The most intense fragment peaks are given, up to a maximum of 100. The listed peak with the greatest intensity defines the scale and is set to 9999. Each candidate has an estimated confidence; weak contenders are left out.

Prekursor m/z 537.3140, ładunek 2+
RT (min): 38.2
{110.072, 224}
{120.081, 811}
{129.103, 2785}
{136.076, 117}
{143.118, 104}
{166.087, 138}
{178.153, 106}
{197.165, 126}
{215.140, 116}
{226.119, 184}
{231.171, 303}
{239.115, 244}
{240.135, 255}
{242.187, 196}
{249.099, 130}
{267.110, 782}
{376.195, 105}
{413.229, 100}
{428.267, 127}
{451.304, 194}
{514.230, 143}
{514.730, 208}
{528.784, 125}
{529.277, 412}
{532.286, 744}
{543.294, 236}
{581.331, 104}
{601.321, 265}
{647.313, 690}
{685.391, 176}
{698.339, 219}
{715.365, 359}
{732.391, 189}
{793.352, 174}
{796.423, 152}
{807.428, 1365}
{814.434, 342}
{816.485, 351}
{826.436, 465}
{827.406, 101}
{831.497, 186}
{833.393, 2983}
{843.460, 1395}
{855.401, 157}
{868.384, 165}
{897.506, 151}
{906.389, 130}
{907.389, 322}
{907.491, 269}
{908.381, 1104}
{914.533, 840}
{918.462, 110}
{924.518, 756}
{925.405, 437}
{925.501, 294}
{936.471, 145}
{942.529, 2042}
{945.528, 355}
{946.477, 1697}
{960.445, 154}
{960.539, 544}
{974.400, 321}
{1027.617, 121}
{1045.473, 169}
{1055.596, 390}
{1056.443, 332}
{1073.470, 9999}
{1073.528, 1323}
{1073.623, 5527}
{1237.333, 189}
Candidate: KETELNKVI (confident, 99%)
Mods: none; Formula: C47H84N12O16; Precursor error: +0.6 ppm; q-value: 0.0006; Protein match: DNA repair protein RAD50 (RAD50, Q92878); Position in protein: 976-984; Observed mass: 1072.613 Da; Stretches of unproven order: T3-L5
Peak labels: 231.171 = y2; 816.485 = y7; 945.528 = y8; 601.321 = b5; 715.365 = b6; 843.460 = b7; 942.529 = b8; 240.135 = b2-H2O; 698.339 = b6-NH3; 826.436 = b7-NH3; 413.229 = b7-H2O^2; 924.518 = b8-H2O; 925.501 = b8-NH3; 914.533 = a8; 1073.623 = prec
Probably mixed in: KLWDGVSNR (2+), giving 242.187 = b2; 376.195 = y3; 428.267 = b3; 532.286 = y5; 543.294 = b4; 647.313 = y6; 833.393 = y7; 946.477 = y8

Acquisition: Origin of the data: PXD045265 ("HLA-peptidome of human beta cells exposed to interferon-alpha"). This one is from Homo sapiens. Sample conditions: strain: ECN90 beta-cell line; material: pancreatic beta cells; treatment: interferon-alpha; fraction: odd HPLC fractions pool. The experiment did not involve protease digestion of the sample. Spectra from Q Exactive HF.